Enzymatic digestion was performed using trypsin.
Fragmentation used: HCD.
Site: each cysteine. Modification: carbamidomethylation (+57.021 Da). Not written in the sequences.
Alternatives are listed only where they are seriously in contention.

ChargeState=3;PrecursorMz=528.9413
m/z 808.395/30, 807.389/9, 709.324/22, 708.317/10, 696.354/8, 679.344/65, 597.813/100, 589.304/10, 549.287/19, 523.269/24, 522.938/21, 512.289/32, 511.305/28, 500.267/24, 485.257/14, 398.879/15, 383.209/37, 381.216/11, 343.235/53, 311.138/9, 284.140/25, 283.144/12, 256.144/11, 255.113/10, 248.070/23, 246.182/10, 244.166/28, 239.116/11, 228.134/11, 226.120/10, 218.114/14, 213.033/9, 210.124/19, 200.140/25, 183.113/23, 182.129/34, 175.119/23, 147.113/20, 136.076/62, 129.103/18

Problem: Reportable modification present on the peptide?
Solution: No, none to report.

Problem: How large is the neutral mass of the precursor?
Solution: The value is 1583.802 Da, the product of (m/z − 1.00728) and 3.

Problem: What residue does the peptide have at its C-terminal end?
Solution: Arginine, symbol R.

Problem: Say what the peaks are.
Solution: y(1) +R 175.119, y(4) +PPM 500.267, y(8)++ 485.257, y(9)++ +Q 549.287, y(10)++ +P 597.813, y(10)+++ 398.879, y(11)++ +Y 679.344, b(2) +QV 228.134, y(10)-NH3++ 589.304, b(2)-H2O 210.124, a(2) 200.140, parent-H2O+++ 522.938, parent-NH3+++ 523.269, int. PQ 226.120, Imm-Y 136.076

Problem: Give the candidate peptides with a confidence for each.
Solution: QVYPQQQGRPPMR
How sure: 99%